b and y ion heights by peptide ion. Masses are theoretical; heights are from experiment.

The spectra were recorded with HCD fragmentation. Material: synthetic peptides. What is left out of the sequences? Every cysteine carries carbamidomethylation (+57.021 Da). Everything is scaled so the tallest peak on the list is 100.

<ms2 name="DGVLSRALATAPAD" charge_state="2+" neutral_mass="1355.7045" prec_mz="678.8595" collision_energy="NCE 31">
<peak_mz>205.08 272.12 302.13 373.17 442.25 492.78 545.26 628.34 699.38 812.46 883.50 972.51 984.55 1055.58 1085.59</peak_mz>
<ab>4.0 6.0 100.0 14.0 1.0 2.0 1.0 2.0 3.0 10.0 10.0 3.0 14.0 63.0 4.0</ab>
<annotation>"y2" "b3" "y3" "y4" "b9++" "b10++" "y6" "b6" "b7" "b8" "b9" "y10" "b10" "b11" "y11"</annotation>
</ms2>

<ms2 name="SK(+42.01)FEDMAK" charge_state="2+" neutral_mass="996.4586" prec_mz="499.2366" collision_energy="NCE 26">
<peak_mz>147.11 218.15 258.14 349.19 405.21 455.72 464.22 593.26 649.28 740.33 910.43</peak_mz>
<ab>5.0 5.0 40.0 6.0 5.0 14.0 6.0 15.0 2.0 100.0 2.0</ab>
<annotation>"y1" "y2" "b2" "y3" "b3" "y7++" "y4" "y5" "b5" "y6" "y7"</annotation>
</ms2>

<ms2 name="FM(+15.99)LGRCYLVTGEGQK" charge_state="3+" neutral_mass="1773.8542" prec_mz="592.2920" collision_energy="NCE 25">
<peak_mz>147.11 295.11 310.16 332.19 359.69 391.18 408.20 461.24 472.71 497.76 518.26 529.25 578.79 619.30 629.31 655.83 657.82 684.34 718.37 740.88 781.35 814.40 831.46 944.41 994.52 1057.50 1156.56</peak_mz>
<ab>2.0 22.0 6.0 5.0 7.0 1.0 6.0 3.0 20.0 5.0 32.0 43.0 15.0 86.0 8.0 1.0 1.0 32.0 57.0 100.0 1.0 19.0 12.0 13.0 1.0 21.0 6.0</ab>
<annotation>"y1" "b2" "y6++" "y3" "y7++" "b6++" "b3" "y4" "b7++" "y9++" "y5" "b8++" "b9++" "y6" "b10++" "y11++" "b11++" "y12++" "y7" "y13++" "b6" "y14++" "y8" "b7" "y9" "b8" "b9"</annotation>
</ms2>

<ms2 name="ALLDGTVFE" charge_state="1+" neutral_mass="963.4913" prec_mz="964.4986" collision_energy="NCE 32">
<peak_mz>185.13 295.13 298.21 394.20 413.24 470.26 495.24 571.31 670.38 780.38 817.45</peak_mz>
<ab>74.6 100.0 38.1 11.1 46.0 12.7 6.3 49.2 15.9 4.8 4.8</ab>
<annotation>"b2" "y2" "b3" "y3" "b4" "b5" "y4" "b6" "b7" "y7" "b8"</annotation>
</ms2>

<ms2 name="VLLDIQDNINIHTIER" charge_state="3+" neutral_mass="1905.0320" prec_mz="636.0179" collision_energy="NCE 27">
<peak_mz>175.12 213.16 304.16 326.24 328.18 417.25 441.27 441.74 498.29 518.29 554.35 555.31 612.82 655.35 676.85 733.39 768.44 790.90 847.45 882.48 903.99 995.56 1109.61 1224.63 1352.69</peak_mz>
<ab>3.0 41.0 3.0 4.0 2.0 3.0 10.0 3.0 2.0 8.0 2.0 7.0 19.0 15.0 34.0 33.0 5.0 65.0 100.0 13.0 11.0 4.0 5.0 9.0 3.0</ab>
<annotation>"y1" "b2" "y2" "b3" "y5++" "y3" "b4" "y7++" "y8++" "y4" "b5" "y9++" "y10++" "y5" "y11++" "y12++" "y6" "y13++" "y14++" "y7" "y15++" "y8" "y9" "y10" "y11"</annotation>
</ms2>

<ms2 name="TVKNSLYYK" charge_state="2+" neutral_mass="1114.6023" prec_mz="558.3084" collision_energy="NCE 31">
<peak_mz>147.11 201.12 310.18 329.22 443.26 458.25 473.24 507.78 530.29 586.32 643.38 673.36 787.40 806.44 915.49 969.50 1014.56</peak_mz>
<ab>32.0 29.0 39.0 2.0 11.0 100.0 19.0 20.0 2.0 6.0 6.0 17.0 63.0 8.0 93.0 3.0 3.0</ab>
<annotation>"y1" "b2" "y2" "b3" "b4" "y7++" "y3" "y8++" "b5" "y4" "b6" "y5" "y6" "b7" "y7" "b8" "y8"</annotation>
</ms2>

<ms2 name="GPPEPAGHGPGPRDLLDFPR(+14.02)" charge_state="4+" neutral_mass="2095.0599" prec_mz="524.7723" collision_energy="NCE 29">
<peak_mz>155.08 189.13 252.13 372.18 381.18 433.26 497.60 516.61 516.94 540.29 572.64 615.65 636.65 648.00 648.86 677.37 745.90 774.41 774.90 809.93 858.45 922.97</peak_mz>
<ab>24.0 2.0 2.0 1.0 1.0 13.0 2.0 2.0 2.0 3.0 100.0 2.0 3.0 46.0 6.0 11.0 5.0 10.0 8.0 7.0 75.0 3.0</ab>
<annotation>"b2" "y1" "b3" "b8++" "b4" "y3" "y13+++" "y14+++" "b16+++" "y15+++" "y16+++" "y17+++" "b19+++" "y18+++" "y11++" "y12++" "y13++" "y14++" "b16++" "y15++" "y16++" "y17++"</annotation>
</ms2>

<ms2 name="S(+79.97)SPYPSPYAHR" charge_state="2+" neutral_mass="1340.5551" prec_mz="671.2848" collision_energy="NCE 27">
<peak_mz>175.12 312.18 322.17 352.09 383.21 414.21 495.74 515.15 544.27 546.28 587.79 643.33 730.36 827.42 990.48 1087.53</peak_mz>
<ab>4.0 3.0 3.0 2.0 2.0 22.0 5.0 2.0 29.0 1.0 8.0 16.0 7.0 100.0 59.0 5.0</ab>
<annotation>"y1" "y2" "y5++" "b3" "y3" "y7++" "y8++" "b4" "y9++" "y4" "y10++" "y5" "y6" "y7" "y8" "y9"</annotation>
</ms2>

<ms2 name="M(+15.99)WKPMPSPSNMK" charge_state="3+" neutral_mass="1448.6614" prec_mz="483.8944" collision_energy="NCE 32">
<peak_mz>147.11 278.15 280.14 288.64 334.12 380.69 392.20 479.23 558.78 559.27 576.28 663.31 690.31 760.37 891.41 988.46</peak_mz>
<ab>43.0 8.0 5.0 15.0 8.0 13.0 10.0 14.0 4.0 16.0 100.0 32.0 19.0 33.0 3.0 6.0</ab>
<annotation>"y1" "y2" "b4++" "y5++" "b2" "y7++" "y3" "y4" "y10++" "b4" "y5" "y6" "b5" "y7" "y8" "y9"</annotation>
</ms2>

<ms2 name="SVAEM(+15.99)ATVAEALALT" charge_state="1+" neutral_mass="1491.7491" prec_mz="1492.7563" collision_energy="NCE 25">
<peak_mz>605.26 706.31 805.38 876.41 1005.46 1076.49 1189.58 1260.61 1373.70</peak_mz>
<ab>6.0 10.0 26.0 20.0 29.0 65.0 69.0 100.0 56.0</ab>
<annotation>"b6" "b7" "b8" "b9" "b10" "b11" "b12" "b13" "b14"</annotation>
</ms2>

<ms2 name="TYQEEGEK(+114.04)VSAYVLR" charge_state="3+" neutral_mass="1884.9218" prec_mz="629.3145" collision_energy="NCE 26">
<peak_mz>175.12 265.12 288.20 387.27 393.18 522.22 525.31 540.24 550.33 618.34 621.37 651.26 708.40 747.38 807.47 811.41 837.33 892.94 1079.46</peak_mz>
<ab>6.0 27.0 6.0 9.0 9.0 4.0 13.0 9.0 30.0 13.0 30.0 5.0 100.0 24.0 33.0 53.0 8.0 5.0 10.0</ab>
<annotation>"y1" "b2" "y2" "y3" "b3" "b4" "y8++" "b8++" "y4" "y10++" "y5" "b5" "y6" "y12++" "y7" "y13++" "b7" "y14++" "b8"</annotation>
</ms2>

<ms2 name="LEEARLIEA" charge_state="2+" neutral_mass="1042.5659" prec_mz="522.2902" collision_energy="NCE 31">
<peak_mz>219.10 243.13 356.70 372.18 599.31 601.37 672.40 712.40 801.45 825.48 930.49 954.53</peak_mz>
<ab>4.0 31.0 3.0 2.0 10.0 5.0 22.0 42.0 100.0 30.0 41.0 9.0</ab>
<annotation>"y2" "b2" "b6++" "b3" "b5" "y5" "y6" "b6" "y7" "b7" "y8" "b8"</annotation>
</ms2>